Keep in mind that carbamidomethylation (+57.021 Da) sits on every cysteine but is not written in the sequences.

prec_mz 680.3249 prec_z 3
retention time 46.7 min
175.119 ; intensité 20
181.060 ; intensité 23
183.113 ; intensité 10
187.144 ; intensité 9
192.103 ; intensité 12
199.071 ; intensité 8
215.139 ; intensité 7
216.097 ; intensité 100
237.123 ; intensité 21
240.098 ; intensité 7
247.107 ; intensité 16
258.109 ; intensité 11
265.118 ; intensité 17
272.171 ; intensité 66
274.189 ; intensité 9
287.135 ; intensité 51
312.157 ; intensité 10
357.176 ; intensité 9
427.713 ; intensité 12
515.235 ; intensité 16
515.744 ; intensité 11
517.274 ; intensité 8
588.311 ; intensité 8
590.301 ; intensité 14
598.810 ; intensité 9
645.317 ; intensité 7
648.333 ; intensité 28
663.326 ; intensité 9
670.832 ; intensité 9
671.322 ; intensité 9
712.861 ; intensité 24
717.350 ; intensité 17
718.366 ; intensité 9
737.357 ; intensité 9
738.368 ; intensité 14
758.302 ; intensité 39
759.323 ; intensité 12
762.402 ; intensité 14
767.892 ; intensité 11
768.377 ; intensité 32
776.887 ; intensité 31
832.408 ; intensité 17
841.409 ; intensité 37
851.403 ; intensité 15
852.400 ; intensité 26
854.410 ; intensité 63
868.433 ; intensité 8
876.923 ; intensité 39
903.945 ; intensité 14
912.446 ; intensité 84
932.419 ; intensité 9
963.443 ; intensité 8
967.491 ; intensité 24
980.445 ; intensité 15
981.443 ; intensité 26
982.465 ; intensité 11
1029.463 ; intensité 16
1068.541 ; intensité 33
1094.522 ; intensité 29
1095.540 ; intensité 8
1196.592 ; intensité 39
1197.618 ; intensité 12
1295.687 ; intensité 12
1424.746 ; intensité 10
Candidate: SQAAEQEVQTIHEENVAR, fairly confident, 90%
Molecular formula: C83H135N27O33; Calculated mass: 2037.9716 Da; Share of listed intensity explained: 57%; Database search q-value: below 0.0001; Residues the ladder does not order: S1-Q2, E14-A17
Peak assignments:
216.097  b2
912.446  y16++
854.410  y7
287.135  b3
1196.592  y10
876.923  y15++
841.409  y14++
1068.541  y9
768.377  y13-NH3++
776.887  y13++
648.333  y11++
712.861  y12++
967.491  y8
175.119  y1
717.350  y6
832.408  y14-H2O++
903.945  y16-NH3++
1295.687  y11
427.713  y7++
258.109  EQ internal
767.892  y13-H2O++
187.144  TI-CO internal
598.810  y10++
357.176  QEV internal
588.311  y5
199.071  b2-NH3
215.139  TI internal
240.098  EQ-H2O internal
Likely also present: YTLENGYNANAK (2+, m/z 679.32): b2 265.118, y5 517.274, y7 737.357, y8 851.403, y9 980.445

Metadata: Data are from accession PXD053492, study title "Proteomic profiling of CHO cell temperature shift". The sample analysed here came from Cricetulus griseus. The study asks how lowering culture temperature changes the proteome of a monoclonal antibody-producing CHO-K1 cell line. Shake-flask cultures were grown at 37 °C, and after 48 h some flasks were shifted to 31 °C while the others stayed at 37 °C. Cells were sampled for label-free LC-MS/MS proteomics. Experimental condition: strain: CHO-K1 (monoclonal antibody producing); material: cells; medium: SFM-II; treatment: temperature shift to 31 °C. The proteins had been digested by trypsin. How were the spectra acquired? On Orbitrap Eclipse, using HCD.